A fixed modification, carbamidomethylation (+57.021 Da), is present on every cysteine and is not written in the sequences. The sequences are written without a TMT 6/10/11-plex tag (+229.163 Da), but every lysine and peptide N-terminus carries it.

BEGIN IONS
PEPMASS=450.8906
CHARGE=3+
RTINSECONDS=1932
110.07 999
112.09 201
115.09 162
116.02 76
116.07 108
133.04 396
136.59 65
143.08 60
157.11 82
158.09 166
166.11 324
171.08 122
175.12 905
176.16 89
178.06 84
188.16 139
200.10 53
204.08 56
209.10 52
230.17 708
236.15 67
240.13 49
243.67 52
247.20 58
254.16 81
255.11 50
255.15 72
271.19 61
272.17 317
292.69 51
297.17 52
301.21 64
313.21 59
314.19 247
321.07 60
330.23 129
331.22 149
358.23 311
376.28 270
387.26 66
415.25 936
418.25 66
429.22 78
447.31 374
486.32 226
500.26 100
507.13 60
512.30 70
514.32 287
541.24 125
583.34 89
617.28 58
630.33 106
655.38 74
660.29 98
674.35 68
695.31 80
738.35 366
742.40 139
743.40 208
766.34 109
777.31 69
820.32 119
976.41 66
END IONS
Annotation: y1 (175.12), y2 (331.22), y2^2 (166.11), b1 (358.23), b2 (415.25), b3 (514.32), b4 (674.35), y1-H2O (157.11), y1-NH3 (158.09), y2-H2O (313.21), y2-NH3 (314.19), y3-NH3 (429.22), y4-NH3 (500.26), y5-NH3 (660.29), y6-NH3 (820.32), y8-NH3 (976.41), a1 (330.23), a2 (387.26), a3 (486.32), internal CCAD (507.13), imm R-NH3 (112.09), imm C(cam) (133.04), tag ion (230.17)
Peptide call: QGVCCADRR [very strong, 99%]
Mods: only the fixed ones | Calculated mass: 1349.6495 Da | Share of listed intensity explained: 52% | Residues the ladder does not order: C5-D7

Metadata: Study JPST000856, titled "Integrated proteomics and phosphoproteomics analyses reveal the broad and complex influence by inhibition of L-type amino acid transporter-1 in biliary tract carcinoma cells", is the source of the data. Species: Homo sapiens. Proteins were digested with trypsin. Measured on Q Exactive.